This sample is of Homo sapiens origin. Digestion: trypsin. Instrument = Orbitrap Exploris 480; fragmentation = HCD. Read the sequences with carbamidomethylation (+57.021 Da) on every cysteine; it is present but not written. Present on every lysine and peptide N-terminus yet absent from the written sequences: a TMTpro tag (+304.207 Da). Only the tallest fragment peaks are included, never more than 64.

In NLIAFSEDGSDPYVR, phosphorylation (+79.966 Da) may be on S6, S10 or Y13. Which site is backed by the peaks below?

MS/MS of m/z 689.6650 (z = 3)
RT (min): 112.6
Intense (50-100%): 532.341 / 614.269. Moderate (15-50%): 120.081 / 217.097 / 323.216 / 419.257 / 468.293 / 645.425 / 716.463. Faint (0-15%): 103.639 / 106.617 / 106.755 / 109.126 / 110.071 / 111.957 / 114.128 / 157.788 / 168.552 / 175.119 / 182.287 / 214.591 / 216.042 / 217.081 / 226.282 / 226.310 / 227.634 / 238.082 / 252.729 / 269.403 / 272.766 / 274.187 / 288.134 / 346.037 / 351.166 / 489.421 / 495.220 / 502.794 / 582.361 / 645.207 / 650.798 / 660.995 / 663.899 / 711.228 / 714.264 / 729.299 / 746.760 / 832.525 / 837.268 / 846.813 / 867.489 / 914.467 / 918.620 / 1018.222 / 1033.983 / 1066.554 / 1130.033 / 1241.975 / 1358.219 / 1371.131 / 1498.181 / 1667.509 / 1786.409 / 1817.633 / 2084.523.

y4 at 614.269 and y5 at 729.299 can be explained by Y13 but not by S10. Checked against y4 at 614.269 and y5 at 729.299: Y13 fits, no fit for S6. The modified site is Y13, giving NLIAFSEDGSDPY[+79.9663]VR.

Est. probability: 0.99
Interpreted peaks: 120.08 (immonium F); 175.12 (y1); 216.04 (immonium Y(ph)); 274.19 (y2); 419.26 (b1); 532.34 (b2); 614.27 (y4); 645.43 (b3); 716.46 (b4); 729.30 (y5)